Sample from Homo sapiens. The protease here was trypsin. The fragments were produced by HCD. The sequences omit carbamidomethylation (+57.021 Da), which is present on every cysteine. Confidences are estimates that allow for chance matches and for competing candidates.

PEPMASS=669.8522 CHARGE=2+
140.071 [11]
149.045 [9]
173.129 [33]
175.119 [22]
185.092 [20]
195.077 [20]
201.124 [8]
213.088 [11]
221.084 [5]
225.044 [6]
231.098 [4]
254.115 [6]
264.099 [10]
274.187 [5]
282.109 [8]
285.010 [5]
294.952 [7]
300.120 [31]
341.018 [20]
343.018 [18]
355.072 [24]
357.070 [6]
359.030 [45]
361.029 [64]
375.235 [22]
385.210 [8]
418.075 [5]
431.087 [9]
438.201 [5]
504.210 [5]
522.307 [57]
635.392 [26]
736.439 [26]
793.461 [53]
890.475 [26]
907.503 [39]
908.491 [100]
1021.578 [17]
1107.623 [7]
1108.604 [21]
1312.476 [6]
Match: ETSLN(deam)GTIFTVR - confident, 99%
Molecular formula: C58H95N15O21; Calculated mass: 1337.6827 Da; Mass error: +5.3 ppm; Share of listed intensity explained: 56%; Bond coverage: 10 of 11; Source protein: Bromodomain and PHD finger-containing protein 3 (BRPF3, Q9ULD4); Neutral mass: 1337.690 Da; Order taken from the database: E1-T2
What each peak is: int(SL-CO) = 173.129; y1 = 175.119; int(SL) = 201.124; b2-H2O = 213.088; b2 = 231.098; y2 = 274.187; b3-H2O = 300.120; y3 = 375.235; y4 = 522.307; y5 = 635.392; y6 = 736.439; y7 = 793.461; y8-H2O = 890.475; y8 = 908.491; y9 = 1021.578; y10 = 1108.604